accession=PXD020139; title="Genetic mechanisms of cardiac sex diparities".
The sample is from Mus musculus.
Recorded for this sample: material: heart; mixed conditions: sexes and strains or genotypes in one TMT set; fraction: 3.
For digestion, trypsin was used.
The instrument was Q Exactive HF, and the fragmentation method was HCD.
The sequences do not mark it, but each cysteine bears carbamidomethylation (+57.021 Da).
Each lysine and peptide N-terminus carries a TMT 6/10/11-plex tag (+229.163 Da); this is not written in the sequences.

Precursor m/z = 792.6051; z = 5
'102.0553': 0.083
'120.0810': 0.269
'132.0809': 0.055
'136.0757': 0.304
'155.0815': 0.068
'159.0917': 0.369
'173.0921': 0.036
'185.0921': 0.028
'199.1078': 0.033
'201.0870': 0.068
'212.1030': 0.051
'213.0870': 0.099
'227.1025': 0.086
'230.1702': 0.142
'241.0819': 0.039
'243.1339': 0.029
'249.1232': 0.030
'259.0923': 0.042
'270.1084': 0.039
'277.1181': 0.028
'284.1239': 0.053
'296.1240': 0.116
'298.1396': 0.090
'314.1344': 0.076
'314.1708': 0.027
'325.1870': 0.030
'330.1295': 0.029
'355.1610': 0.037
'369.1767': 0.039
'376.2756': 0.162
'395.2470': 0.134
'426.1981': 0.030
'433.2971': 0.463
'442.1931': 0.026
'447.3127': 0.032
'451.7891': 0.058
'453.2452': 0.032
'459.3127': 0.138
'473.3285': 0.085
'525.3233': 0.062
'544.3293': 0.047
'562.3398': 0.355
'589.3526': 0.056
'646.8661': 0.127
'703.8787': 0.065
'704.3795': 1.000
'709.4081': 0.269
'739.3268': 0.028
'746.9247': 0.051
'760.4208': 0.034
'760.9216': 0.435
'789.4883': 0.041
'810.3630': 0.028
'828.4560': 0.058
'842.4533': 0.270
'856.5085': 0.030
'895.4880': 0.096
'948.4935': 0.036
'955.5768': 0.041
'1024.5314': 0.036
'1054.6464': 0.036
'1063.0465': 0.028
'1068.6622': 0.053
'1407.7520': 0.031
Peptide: KSDLFQDDLYPDTAGPEAALEAEEWFEGK
Confidence: 99%
Runners-up: none in contention
Modifications: only the fixed ones; Matched intensity: 87%; Bond coverage: 16 of 28; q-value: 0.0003; Protein's organism: Mus musculus; Observed mass: 3957.989 Da; Stretches of unproven order: K1-D3, P11-D12, T13-G15, P16-E23
Peaks accounted for: 376.2756 -> y1, 433.2971 -> y2, 562.3398 -> y3, 709.4081 -> y4, 895.4880 -> y5, 1024.5314 -> y6, 789.4883 -> b3, 395.2470 -> b3++, 451.7891 -> b4++, 525.3233 -> b5++, 589.3526 -> b6++, 646.8661 -> b7++, 1407.7520 -> b8, 704.3795 -> b8++, 760.9216 -> b9++, 842.4533 -> b10++, 948.4935 -> b12++, 1063.0465 -> b15++, 544.3293 -> y3-H2O, 155.0815 -> int GP, 173.0921 -> int TA, 185.0921 -> int PD-CO, 199.1078 -> int PE-CO, 201.0870 -> int EA, 213.0870 -> int PD, 227.1025 -> int PE, 241.0819 -> int EE-H2O, 243.1339 -> int LE, 249.1232 -> int FE-CO, 259.0923 -> int EE, 277.1181 -> int FE, 284.1239 -> int GPE, 296.1240 -> int PDT-H2O, 298.1396 -> int PEA, 314.1344 -> int PDT, 314.1708 -> int ALE, 330.1295 -> int EAE, 355.1610 -> int AGPE, 369.1767 -> int PEAA, 442.1931 -> int PDTAG, 102.0553 -> E immonium, 120.0810 -> F immonium, 136.0757 -> Y immonium, 159.0917 -> W immonium, 230.1702 -> tag ion